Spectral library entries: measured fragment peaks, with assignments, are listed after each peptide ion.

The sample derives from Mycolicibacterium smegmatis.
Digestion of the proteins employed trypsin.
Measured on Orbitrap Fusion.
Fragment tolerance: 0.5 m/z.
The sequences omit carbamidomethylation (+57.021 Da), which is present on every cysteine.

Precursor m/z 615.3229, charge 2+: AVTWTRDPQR
129.15|9.1
130.15|3.6
136.08|2.2
143.09|11.0 a2
147.18|2.9
155.07|1.9
159.17|4.2 imm. W
171.08|7.7 b2
175.14|25.8 y1
198.14|2.1
199.26|2.0
201.16|2.1
214.83|2.1
226.16|7.9
227.15|2.5
244.22|2.7 a3
260.10|3.2
270.24|2.5
272.19|6.7 b3
286.13|2.2 y2-NH3
288.08|4.3
306.17|2.0
327.21|2.1
340.25|1.9
358.06|1.9
359.11|3.0
382.21|3.7 y3-H2O
383.21|8.5 y3-NH3
400.29|100.0 y3
401.24|9.6 y3 13C
424.75|2.2
430.21|1.8
470.22|3.0
471.41|2.8
498.62|3.0
504.54|2.2
506.72|2.7
507.41|3.2
515.70|10.0
525.37|2.8
542.31|2.1
593.53|4.3
606.55|4.4
636.38|2.1
660.33|2.9
704.36|2.8
715.54|4.7 b6
741.42|2.5
755.42|7.7 y6-NH3
758.54|14.0
759.53|4.1
786.37|2.6
805.43|9.1
806.38|2.4
830.33|67.7 b7
831.37|16.2 b7 13C
916.43|2.9
933.53|2.4
941.42|6.4 y7-NH3
1027.60|2.1 a9
1030.56|3.8
1031.55|2.3
1042.62|5.6 y8-NH3
1055.54|4.1 b9
Estimated confidence: 99%

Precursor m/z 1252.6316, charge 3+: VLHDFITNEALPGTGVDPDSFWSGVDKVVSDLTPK
129.18|29.8 y1-H2O
159.13|17.8 imm. W
199.15|14.9
226.13|20.6 y2-H2O
227.17|14.4
244.16|100.0 y2
245.17|18.0
253.15|22.1
301.12|19.3
313.21|14.9
315.18|18.5
328.12|20.0
345.22|26.3 y3
350.24|29.8 b3
384.39|16.6
399.31|15.4
400.22|15.4
401.12|13.5
412.15|14.8
429.34|15.5
440.21|14.0
458.33|19.1 y4
465.32|33.4 b4
485.23|13.3
509.26|13.0
511.33|14.2
514.31|14.9
527.28|69.2
535.41|15.7 b9++
546.46|13.4
584.50|16.1
612.39|42.0 b5
613.28|12.7 b5 13C
615.36|18.5
616.51|12.6
633.35|12.4
660.37|14.4 y6
697.33|16.7
725.41|47.0 b6
740.46|13.8
759.42|12.5 y7
760.36|12.9
808.36|17.6
809.53|19.2
825.46|29.4
826.48|30.3 b7
883.60|12.7
896.60|23.6 y26+++
897.55|22.4
940.52|15.4 b8 or y17++
989.39|52.8 y18++
1041.51|14.9
1069.59|21.7 b9
1070.53|19.5
1101.56|14.2 y10
1122.23|13.3
1140.64|46.7 b10
1141.57|36.1 b10 13C
1234.71|15.0
1243.80|15.1
1254.67|38.0
1257.71|13.9 y12
1344.69|12.5
1345.76|15.9
Estimated confidence: 99%